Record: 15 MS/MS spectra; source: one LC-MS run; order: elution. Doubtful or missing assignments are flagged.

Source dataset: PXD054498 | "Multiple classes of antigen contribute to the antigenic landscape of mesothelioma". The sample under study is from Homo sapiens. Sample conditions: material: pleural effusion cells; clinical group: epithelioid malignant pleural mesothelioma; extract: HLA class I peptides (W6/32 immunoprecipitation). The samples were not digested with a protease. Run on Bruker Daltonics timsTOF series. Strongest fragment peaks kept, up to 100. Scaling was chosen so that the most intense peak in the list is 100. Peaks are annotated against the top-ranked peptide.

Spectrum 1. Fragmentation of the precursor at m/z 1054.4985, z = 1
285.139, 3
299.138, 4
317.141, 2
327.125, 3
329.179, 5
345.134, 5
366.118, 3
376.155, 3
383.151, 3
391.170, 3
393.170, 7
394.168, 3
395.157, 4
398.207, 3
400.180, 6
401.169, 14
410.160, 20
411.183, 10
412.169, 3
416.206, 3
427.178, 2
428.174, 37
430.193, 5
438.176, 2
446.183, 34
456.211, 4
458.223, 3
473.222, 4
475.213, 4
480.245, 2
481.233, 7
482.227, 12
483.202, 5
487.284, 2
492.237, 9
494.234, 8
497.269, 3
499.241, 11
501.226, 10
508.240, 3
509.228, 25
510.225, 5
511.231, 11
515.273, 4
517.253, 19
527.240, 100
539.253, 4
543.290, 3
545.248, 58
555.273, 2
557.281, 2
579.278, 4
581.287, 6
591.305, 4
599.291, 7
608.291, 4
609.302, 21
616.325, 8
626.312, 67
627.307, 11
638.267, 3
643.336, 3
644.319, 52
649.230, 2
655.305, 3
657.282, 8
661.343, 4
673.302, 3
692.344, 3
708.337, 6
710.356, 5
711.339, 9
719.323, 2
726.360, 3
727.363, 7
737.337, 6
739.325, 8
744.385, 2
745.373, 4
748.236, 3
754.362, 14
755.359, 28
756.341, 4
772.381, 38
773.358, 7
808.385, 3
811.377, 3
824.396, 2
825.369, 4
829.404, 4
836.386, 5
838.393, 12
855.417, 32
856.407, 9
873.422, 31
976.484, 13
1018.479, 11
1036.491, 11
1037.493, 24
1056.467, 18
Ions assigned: 317.14 is a3; 329.18 is int. VQT; 345.13 is b3; 393.17 is y3-H2O; 394.17 is y3-H2O isotope; 411.18 is y3; 416.21 is int. TNTV; 428.17 is b4-H2O; 446.18 is b4; 492.24 is y4-H2O; 517.25 is a5; 527.24 is b5-H2O; 545.25 is b5; 591.31 is y5-H2O; 609.30 is y5; 616.33 is a6; 626.31 is b6-H2O; 627.31 is b6-NH3; 644.32 is b6; 692.34 is y6-H2O; 710.36 is y6; 744.39 is a7; 754.36 is b7-H2O; 755.36 is b7-NH3; 772.38 is b7; 824.40 is y7; 855.42 is b8-H2O; 856.41 is b8-NH3; 873.42 is b8; 1036.49 is p-H2O; 1037.49 is p-NH3
Sequence: ETNTVVQTY
Conf.: 99%
Formula: C45H71N11O18; Calculated monoisotopic mass: 1053.4979 Da; Backbone bonds with an ion: 7 of 8; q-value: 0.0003; Taxon: Homo sapiens

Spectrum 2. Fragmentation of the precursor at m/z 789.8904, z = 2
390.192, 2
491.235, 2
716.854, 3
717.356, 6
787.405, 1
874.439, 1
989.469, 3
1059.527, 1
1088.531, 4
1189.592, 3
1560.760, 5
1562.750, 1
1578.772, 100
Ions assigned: 390.19 is y3; 491.24 is y4; 716.85 is b13^2; 787.41 is b7; 874.44 is b8; 989.47 is b9; 1088.53 is b10; 1189.59 is b11; 1578.77 is p
Sequence: LRMESGLSDVTKDQ
Conf.: 90%
Formula: C64H111N19O25S; Calculated monoisotopic mass: 1577.7719 Da; Backbone bonds with an ion: 6 of 13; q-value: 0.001; Taxon: Homo sapiens

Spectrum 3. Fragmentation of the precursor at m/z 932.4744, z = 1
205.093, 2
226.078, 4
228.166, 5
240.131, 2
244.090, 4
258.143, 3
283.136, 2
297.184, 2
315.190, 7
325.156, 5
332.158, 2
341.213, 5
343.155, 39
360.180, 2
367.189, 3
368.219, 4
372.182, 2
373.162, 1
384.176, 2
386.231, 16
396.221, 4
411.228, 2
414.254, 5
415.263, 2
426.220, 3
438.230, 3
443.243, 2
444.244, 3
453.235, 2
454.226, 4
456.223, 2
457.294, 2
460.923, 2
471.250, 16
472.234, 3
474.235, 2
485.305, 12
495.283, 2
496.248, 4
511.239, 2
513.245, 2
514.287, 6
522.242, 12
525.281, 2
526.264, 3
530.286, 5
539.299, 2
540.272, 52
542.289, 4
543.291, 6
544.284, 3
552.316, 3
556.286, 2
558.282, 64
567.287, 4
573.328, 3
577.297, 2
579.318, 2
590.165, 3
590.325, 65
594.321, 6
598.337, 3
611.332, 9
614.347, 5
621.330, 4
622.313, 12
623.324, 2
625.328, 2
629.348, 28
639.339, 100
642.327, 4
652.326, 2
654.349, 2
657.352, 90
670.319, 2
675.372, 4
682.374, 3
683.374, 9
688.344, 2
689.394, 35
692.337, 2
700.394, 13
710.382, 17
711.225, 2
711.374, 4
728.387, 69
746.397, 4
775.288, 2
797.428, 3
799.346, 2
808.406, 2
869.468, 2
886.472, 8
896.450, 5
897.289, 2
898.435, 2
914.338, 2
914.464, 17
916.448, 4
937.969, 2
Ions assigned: 205.09 is y1; 228.17 is int. VK; 240.13 is int. SVA-H2O; 244.09 is b2; 258.14 is int. SVA; 343.16 is b3; 386.23 is int. KSVA; 444.24 is int. EVKS; 453.24 is b4-H2O; 454.23 is b4-NH3; 471.25 is b4; 530.29 is a5; 540.27 is b5-H2O; 558.28 is b5; 590.33 is y5; 629.35 is a6; 639.34 is b6-H2O; 657.35 is b6; 689.39 is y6; 700.39 is a7; 710.38 is b7-H2O; 711.37 is b7-NH3; 728.39 is b7; 914.46 is p-H2O
Sequence: NEVKSVAW
Conf.: 99%
Formula: C42H65N11O13; Calculated monoisotopic mass: 931.4763 Da; Backbone bonds with an ion: 6 of 7; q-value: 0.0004; Taxon: Homo sapiens

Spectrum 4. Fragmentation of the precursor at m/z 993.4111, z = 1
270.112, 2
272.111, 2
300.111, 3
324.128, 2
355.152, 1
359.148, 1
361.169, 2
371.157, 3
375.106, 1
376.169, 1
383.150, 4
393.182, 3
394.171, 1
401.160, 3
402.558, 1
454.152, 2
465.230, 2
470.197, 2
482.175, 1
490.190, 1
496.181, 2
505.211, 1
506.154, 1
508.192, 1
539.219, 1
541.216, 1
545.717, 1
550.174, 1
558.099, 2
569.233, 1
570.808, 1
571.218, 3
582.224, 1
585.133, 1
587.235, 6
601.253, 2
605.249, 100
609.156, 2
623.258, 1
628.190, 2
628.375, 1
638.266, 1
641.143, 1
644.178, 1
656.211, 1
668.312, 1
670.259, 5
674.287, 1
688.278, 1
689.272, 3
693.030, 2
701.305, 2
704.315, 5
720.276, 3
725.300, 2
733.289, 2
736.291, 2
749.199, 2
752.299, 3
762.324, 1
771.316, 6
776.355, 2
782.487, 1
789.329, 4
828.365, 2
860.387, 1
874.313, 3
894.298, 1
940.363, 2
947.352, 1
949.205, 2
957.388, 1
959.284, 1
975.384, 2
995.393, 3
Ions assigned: 371.16 is b4-H2O; 393.18 is y3; 401.16 is int. PDST; 490.19 is y4-H2O; 508.19 is y4; 587.24 is y5-H2O; 601.25 is b6; 605.25 is y5; 670.26 is b7-H2O; 688.28 is b7; 704.32 is y6; 771.32 is b8-H2O; 789.33 is b8; 860.39 is y8-H2O; 975.38 is p-H2O
Sequence: DSSVPDSTW
Conf.: 99%
Formula: C42H60N10O18; Calculated monoisotopic mass: 992.4087 Da; Backbone bonds with an ion: 6 of 8; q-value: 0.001; Taxon: Homo sapiens

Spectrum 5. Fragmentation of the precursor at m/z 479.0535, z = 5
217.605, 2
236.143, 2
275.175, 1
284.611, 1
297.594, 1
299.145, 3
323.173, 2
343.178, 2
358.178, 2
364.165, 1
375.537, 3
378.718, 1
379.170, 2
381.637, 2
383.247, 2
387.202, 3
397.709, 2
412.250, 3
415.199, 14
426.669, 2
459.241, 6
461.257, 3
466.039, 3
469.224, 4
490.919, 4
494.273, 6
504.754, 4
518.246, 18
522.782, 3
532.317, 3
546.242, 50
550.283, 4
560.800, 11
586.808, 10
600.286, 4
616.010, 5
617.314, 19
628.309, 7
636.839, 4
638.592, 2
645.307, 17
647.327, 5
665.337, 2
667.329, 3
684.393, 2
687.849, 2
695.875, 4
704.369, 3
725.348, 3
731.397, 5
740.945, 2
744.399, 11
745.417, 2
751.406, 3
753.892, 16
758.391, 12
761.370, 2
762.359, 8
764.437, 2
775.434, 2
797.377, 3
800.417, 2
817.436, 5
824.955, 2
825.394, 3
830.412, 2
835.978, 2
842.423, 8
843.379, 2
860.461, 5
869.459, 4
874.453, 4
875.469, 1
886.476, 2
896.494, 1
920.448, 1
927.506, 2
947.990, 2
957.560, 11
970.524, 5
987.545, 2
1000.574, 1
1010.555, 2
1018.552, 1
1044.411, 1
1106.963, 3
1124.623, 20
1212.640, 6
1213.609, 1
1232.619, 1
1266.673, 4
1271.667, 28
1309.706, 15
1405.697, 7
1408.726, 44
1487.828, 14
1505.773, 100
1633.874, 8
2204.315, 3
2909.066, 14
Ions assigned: 358.18 is b3; 375.54 is y8^3; 387.20 is a4; 415.20 is b4; 494.27 is y7^2; 518.25 is a5; 546.24 is b5; 550.28 is int. HFHK; 560.80 is b10^2; 616.01 is y14^3; 617.31 is a6; 645.31 is b6; 647.33 is int. PHFHK; 695.88 is y10-H2O^2; 758.39 is b7; 762.36 is int. PHFHKD; 817.44 is y12^2; 842.42 is y6-NH3; 869.46 is b8-NH3; 886.48 is b8; 970.52 is y7-NH3; 987.55 is y7; 1271.67 is y9; 1408.73 is y10; 1505.77 is y11; 1633.87 is y12
Sequence: SRNGMVLKPHFHKDWQRRV
Conf.: 99%
Formula: C106H167N37O25S; Calculated monoisotopic mass: 2390.2655 Da; Backbone bonds with an ion: 10 of 18; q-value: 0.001; Taxon: Homo sapiens

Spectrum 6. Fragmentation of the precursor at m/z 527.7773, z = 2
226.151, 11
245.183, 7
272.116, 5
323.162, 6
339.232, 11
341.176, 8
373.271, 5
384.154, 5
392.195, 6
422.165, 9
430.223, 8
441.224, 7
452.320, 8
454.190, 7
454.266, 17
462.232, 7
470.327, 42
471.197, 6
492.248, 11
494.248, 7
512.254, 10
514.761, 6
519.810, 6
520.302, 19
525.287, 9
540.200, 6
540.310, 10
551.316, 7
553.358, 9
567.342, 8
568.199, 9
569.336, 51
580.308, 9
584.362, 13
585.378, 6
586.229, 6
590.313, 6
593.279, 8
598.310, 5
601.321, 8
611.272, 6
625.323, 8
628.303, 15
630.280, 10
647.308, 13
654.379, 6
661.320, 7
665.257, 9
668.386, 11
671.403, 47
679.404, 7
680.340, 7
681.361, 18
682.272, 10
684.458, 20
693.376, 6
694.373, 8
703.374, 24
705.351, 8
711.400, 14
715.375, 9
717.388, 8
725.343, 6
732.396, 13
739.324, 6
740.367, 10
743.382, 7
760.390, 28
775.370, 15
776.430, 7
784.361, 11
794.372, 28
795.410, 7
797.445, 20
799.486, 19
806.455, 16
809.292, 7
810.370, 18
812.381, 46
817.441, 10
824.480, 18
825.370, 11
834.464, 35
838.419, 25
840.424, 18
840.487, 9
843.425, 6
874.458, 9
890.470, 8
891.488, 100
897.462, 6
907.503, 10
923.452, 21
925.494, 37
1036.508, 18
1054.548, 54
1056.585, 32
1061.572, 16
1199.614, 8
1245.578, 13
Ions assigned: 245.18 is y2; 339.23 is int. PKI; 373.27 is y3; 384.15 is b3; 422.17 is int. GYSN; 452.32 is y4-H2O; 462.23 is b8^2; 470.33 is y4; 567.34 is y5-NH3; 568.20 is b5-NH3; 584.36 is y5; 654.38 is y6-NH3; 665.26 is b6-NH3; 671.40 is y6; 682.27 is b6; 810.37 is b7; 817.44 is y7-NH3; 834.46 is y7; 874.46 is y8-NH3; 891.49 is y8; 923.45 is b8; 1054.55 is p
Sequence: YGYSNPKIL
Conf.: 99%
Formula: C50H75N11O14; Calculated monoisotopic mass: 1053.5495 Da; Backbone bonds with an ion: 8 of 8; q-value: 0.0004; Taxon: Homo sapiens

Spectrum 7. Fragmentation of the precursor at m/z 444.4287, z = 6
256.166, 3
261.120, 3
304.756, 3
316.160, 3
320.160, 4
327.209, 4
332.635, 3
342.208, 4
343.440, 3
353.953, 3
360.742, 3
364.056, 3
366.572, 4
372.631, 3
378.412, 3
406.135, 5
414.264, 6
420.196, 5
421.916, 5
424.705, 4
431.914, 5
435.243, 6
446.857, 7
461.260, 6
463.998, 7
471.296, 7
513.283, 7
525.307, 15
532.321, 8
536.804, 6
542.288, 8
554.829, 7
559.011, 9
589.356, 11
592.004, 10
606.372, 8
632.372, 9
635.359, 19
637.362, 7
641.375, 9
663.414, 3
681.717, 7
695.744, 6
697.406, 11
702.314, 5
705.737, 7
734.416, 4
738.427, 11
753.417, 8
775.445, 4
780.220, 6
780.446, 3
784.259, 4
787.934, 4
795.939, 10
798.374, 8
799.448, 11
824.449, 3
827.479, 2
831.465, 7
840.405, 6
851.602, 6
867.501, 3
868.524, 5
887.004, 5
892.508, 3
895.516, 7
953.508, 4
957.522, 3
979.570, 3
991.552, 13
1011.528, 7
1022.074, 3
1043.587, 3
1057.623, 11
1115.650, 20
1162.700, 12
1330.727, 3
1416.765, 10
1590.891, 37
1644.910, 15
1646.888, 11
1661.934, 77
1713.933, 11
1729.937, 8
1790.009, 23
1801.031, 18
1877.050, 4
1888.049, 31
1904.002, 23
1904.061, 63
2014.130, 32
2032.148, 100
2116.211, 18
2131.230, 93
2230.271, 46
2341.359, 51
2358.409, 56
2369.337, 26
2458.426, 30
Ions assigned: 342.21 is int. VKN; 461.26 is b12^3; 589.36 is y4-NH3; 606.37 is y4; 632.37 is y9-NH3^2; 635.36 is y14^3; 795.94 is y11^2; 831.47 is y12^2; 887.00 is y13-NH3^2; 895.52 is y13^2; 1057.62 is y16-NH3^2; 1115.65 is y17^2; 1590.89 is y11; 1644.91 is y12-NH3; 1661.93 is y12; 1790.01 is y13; 1904.06 is y14; 2032.15 is y15; 2131.23 is y16; 2230.27 is y17; 2341.36 is y18-NH3; 2358.41 is y18
Sequence: GFVKVVKNKAYFKRYQVKFRR
Conf.: 99%
Formula: C127H201N37O26; Calculated monoisotopic mass: 2660.5543 Da; Backbone bonds with an ion: 10 of 20; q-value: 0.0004; Taxon: Homo sapiens

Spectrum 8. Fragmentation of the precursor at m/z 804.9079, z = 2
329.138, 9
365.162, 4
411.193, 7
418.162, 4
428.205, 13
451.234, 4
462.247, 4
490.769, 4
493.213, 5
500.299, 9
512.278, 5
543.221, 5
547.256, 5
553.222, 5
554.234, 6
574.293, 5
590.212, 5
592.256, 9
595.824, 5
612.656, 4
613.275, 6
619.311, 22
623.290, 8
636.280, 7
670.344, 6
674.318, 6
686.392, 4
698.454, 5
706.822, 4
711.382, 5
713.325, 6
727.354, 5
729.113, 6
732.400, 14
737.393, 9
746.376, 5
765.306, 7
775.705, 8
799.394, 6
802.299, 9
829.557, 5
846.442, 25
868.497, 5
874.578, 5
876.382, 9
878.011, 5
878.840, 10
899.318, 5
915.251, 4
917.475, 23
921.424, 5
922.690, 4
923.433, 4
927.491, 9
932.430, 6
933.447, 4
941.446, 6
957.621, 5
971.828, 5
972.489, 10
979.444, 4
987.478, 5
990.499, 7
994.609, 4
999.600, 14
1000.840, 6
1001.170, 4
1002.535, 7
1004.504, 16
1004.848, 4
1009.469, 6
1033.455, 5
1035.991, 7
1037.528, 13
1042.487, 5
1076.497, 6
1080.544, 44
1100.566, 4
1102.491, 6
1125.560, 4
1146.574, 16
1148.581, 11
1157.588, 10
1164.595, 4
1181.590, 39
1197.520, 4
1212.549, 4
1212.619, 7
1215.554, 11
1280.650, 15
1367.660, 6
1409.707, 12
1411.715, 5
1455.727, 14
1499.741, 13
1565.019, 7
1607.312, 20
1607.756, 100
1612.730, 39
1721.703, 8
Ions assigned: 329.14 is b3; 411.19 is b4-NH3; 428.21 is b4; 619.31 is y5; 674.32 is b6-H2O; 732.40 is y6; 846.44 is y7; 917.48 is y8; 972.49 is b9-H2O; 990.50 is b9; 1080.54 is y9; 1146.57 is b10; 1164.60 is y10-NH3; 1181.59 is y10; 1280.65 is y11; 1409.71 is y12
Sequence: AQEVTYANLRPFEA
Conf.: 90%
Formula: C72H109N19O23; Calculated monoisotopic mass: 1607.7944 Da; Backbone bonds with an ion: 9 of 13; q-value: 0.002; Taxon: Homo sapiens

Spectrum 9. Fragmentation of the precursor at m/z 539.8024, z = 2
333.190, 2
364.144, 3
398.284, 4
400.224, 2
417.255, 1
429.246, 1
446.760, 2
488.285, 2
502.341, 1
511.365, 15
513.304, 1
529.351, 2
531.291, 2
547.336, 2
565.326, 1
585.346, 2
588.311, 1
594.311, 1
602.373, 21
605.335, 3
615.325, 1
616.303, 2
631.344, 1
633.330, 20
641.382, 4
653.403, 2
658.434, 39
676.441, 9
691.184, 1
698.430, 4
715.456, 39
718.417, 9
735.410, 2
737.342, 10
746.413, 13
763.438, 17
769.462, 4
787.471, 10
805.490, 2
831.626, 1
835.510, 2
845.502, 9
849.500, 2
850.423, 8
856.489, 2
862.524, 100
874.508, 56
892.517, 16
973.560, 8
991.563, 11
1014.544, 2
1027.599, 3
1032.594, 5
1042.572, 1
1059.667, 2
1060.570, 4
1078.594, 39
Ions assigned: 333.19 is y2; 364.14 is b3; 398.28 is int. RIK; 417.26 is int. FLR; 429.25 is y3-NH3; 511.37 is int. LRIK; 531.29 is p-NH3^2; 585.35 is y4-NH3; 602.37 is y4; 605.34 is a5; 615.33 is b5-H2O; 616.30 is b5-NH3; 633.33 is b5; 698.43 is y5-NH3; 715.46 is y5; 718.42 is a6; 746.41 is b6; 845.50 is y6-NH3; 862.52 is y6; 874.51 is b7; 973.56 is y7-H2O; 991.56 is y7; 1078.59 is p
Sequence: SEFLRIKW
Conf.: 99%
Formula: C52H79N13O12; Calculated monoisotopic mass: 1077.5971 Da; Backbone bonds with an ion: 7 of 7; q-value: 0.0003; Taxon: Homo sapiens

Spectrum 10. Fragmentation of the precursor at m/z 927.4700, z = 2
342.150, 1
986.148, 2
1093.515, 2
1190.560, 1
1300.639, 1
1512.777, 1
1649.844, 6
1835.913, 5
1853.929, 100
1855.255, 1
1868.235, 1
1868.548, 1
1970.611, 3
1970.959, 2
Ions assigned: 342.15 is y2; 1300.64 is b12; 1512.78 is b14; 1649.84 is b15; 1853.93 is p
Sequence: EVIERDVVSGSEVLHW
Conf.: 60%

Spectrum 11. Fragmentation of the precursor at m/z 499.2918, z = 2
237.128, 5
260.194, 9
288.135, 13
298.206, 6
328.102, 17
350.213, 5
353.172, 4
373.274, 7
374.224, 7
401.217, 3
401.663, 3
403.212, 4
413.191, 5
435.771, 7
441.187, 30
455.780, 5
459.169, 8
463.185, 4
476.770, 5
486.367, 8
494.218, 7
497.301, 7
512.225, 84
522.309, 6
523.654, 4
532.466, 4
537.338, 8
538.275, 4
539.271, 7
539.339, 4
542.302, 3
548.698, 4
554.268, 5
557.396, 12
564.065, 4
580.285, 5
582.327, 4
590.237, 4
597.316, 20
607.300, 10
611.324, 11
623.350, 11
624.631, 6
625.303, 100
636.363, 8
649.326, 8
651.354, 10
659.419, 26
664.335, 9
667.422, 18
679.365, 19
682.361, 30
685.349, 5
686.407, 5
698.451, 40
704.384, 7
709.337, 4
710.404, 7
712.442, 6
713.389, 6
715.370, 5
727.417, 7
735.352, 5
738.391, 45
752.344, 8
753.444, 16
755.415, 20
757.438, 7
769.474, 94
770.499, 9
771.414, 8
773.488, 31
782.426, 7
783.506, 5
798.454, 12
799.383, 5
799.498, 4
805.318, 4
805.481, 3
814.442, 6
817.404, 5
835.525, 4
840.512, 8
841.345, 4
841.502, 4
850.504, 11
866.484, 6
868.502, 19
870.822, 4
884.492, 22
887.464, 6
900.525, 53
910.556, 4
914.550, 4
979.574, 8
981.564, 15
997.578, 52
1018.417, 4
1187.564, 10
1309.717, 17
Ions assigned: 260.19 is y2; 288.14 is int. CIA; 298.21 is int. IAI; 328.10 is b3; 373.27 is y3; 401.22 is int. CIAI; 413.19 is a4; 441.19 is b4; 455.78 is y8^2; 486.37 is y4; 494.22 is b5-H2O; 512.23 is b5; 557.40 is y5; 597.32 is a6; 607.30 is b6-H2O; 625.30 is b6; 710.40 is a7; 738.39 is b7; 773.49 is y7; 866.48 is b8; 910.56 is y8; 997.58 is p
Sequence: SHCIAILKI
Conf.: 99%
Formula: C45H80N12O11S; Calculated monoisotopic mass: 996.5790 Da; Backbone bonds with an ion: 8 of 8; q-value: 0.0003; Taxon: Homo sapiens

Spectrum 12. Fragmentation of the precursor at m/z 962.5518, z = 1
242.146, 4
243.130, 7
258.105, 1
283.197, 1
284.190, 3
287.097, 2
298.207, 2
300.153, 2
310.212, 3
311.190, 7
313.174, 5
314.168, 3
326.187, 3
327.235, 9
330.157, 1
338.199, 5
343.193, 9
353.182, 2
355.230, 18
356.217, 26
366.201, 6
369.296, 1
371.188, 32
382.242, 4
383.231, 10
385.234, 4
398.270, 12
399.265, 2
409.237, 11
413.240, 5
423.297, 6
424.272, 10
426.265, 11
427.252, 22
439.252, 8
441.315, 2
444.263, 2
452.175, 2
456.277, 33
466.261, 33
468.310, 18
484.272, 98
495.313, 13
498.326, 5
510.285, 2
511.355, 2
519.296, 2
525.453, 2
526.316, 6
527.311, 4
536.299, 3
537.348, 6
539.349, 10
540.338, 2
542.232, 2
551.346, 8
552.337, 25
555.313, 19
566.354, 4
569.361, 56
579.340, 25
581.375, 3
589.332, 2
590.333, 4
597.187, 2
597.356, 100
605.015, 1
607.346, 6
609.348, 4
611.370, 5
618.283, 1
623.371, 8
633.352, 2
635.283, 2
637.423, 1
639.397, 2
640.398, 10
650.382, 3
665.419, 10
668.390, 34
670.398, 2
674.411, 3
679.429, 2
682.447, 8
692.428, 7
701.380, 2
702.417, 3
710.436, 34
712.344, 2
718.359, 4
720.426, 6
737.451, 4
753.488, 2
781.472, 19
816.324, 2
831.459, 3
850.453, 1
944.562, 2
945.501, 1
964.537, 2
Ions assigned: 242.15 is int. IAG; 243.13 is b2; 284.19 is int. GIL; 298.21 is int. IIA; 355.23 is int. IIAG; 356.22 is b3; 366.20 is y3; 409.24 is b4-H2O; 427.25 is b4; 456.28 is a5; 466.26 is b5-H2O; 484.27 is b5; 536.30 is y5; 569.36 is a6; 579.34 is b6-H2O; 597.36 is b6; 607.35 is y6; 682.45 is a7; 692.43 is b7-H2O; 710.44 is b7; 720.43 is y7; 753.49 is a8; 781.47 is b8; 944.56 is p-H2O; 945.50 is p-NH3
Sequence: EIIAGILAY
Conf.: 99%
Formula: C46H75N9O13; Calculated monoisotopic mass: 961.5484 Da; Backbone bonds with an ion: 7 of 8; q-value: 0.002; Taxon: Homo sapiens

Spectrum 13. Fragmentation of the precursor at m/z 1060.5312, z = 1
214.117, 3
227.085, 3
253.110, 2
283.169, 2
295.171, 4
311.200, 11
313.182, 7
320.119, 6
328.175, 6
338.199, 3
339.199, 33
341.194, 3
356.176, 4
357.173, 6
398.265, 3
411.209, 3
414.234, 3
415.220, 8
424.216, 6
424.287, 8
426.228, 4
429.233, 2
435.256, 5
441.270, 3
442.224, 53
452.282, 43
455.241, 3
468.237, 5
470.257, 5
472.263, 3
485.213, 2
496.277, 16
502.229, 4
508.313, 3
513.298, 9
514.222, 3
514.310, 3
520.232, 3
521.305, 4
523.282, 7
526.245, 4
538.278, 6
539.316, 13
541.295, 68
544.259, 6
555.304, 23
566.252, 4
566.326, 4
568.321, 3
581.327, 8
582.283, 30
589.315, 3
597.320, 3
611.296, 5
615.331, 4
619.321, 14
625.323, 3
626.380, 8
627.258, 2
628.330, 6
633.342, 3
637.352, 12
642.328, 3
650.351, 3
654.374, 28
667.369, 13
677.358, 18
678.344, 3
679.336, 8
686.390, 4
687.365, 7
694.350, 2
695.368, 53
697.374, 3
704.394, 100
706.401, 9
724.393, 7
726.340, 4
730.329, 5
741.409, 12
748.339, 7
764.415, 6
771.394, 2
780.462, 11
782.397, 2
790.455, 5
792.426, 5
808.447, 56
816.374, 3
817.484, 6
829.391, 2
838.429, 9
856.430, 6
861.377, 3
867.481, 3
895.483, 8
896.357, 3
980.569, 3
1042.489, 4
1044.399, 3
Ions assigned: 214.12 is b2; 313.18 is b3; 320.12 is y2; 414.23 is a4; 415.22 is int. VLSD; 424.22 is b4-H2O; 429.23 is int. EVLS; 441.27 is int. VEVL; 442.22 is b4; 502.23 is y4-H2O; 513.30 is a5; 514.31 is a5 isotope; 520.23 is y4; 523.28 is b5-H2O; 541.30 is b5; 626.38 is a6; 637.35 is b6-NH3; 654.37 is b6; 724.39 is b7-NH3; 730.33 is y6-H2O; 741.41 is b7; 748.34 is y6; 829.39 is y7-H2O; 838.43 is b8-H2O; 856.43 is b8; 1042.49 is p-H2O
Sequence: NVVEVLSDW
Conf.: 99%
Formula: C48H73N11O16; Calculated monoisotopic mass: 1059.5237 Da; Backbone bonds with an ion: 7 of 8; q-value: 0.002; Taxon: Homo sapiens

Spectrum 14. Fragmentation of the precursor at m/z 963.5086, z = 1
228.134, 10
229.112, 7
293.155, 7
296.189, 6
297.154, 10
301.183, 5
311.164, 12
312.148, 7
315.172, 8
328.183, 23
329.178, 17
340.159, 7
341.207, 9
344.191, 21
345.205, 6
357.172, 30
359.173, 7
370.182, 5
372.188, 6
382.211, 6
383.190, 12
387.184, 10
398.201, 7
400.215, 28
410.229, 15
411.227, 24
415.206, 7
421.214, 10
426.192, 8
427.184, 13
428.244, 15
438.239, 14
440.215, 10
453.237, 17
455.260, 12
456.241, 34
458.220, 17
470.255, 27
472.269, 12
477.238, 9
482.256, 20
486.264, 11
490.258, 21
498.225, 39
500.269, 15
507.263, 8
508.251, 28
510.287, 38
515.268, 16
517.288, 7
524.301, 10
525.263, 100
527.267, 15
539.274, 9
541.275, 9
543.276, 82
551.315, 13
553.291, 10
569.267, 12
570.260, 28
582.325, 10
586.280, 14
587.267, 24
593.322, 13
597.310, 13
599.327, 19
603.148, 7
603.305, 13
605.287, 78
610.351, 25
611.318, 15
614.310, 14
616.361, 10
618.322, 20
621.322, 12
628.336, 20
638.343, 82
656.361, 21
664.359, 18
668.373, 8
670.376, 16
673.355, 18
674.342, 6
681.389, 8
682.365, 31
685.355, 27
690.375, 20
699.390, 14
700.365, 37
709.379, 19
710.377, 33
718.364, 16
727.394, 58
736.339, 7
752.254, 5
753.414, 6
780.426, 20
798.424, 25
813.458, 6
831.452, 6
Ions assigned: 229.11 is b2; 311.16 is int. QSL-H2O; 328.18 is b3; 329.18 is int. QSL; 400.22 is int. QSLA; 428.24 is a4; 438.24 is b4-H2O; 456.24 is b4; 490.26 is y5-H2O; 525.26 is b5-H2O; 543.28 is b5; 618.32 is y6-H2O; 638.34 is b6-H2O; 656.36 is b6; 699.39 is a7; 709.38 is b7-H2O; 710.38 is b7-NH3; 718.36 is y7-NH3; 727.39 is b7; 780.43 is b8-H2O; 798.42 is b8; 831.45 is y8-NH3
Sequence: DIVQSLAAF
Conf.: 99%
Formula: C44H70N10O14; Calculated monoisotopic mass: 962.5073 Da; Backbone bonds with an ion: 7 of 8; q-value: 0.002; Taxon: Homo sapiens

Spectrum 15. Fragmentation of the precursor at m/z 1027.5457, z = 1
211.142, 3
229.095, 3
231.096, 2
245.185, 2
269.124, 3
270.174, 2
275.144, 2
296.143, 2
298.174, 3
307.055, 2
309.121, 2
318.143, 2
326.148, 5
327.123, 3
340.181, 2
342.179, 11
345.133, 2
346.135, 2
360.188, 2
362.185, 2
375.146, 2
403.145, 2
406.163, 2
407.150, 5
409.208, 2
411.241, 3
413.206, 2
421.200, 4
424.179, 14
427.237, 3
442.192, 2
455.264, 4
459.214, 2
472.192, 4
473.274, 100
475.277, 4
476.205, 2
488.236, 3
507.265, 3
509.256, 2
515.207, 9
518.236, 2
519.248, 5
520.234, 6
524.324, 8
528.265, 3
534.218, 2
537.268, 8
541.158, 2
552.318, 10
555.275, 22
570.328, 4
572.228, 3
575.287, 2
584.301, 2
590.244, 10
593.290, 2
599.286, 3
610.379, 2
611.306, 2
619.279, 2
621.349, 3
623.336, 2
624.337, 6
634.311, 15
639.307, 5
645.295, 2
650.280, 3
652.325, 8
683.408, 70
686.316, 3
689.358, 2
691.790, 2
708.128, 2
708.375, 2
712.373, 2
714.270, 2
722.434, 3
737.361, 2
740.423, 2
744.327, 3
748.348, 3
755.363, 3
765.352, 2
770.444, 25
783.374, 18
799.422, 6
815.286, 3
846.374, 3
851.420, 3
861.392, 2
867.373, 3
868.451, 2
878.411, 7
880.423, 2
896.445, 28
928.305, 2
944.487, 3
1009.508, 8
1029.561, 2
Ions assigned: 211.14 is int. PL; 229.10 is int. PM; 245.19 is y2; 298.17 is int. SPL; 342.18 is int. LPM; 345.13 is b3; 424.18 is b4-H2O; 442.19 is b4; 455.26 is y4-H2O; 473.27 is y4; 537.27 is b5-H2O; 552.32 is int. PLPML; 555.28 is b5; 624.34 is a6; 634.31 is b6-H2O; 652.33 is b6; 683.41 is y6; 755.36 is a7; 765.35 is b7-H2O; 770.44 is y7; 783.37 is b7; 868.45 is a8; 896.45 is b8; 1009.51 is p-H2O
Sequence: EQSPLPMLL
Conf.: 99%
Formula: C46H78N10O14S; Calculated monoisotopic mass: 1026.5420 Da; Backbone bonds with an ion: 7 of 8; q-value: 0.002; Taxon: Homo sapiens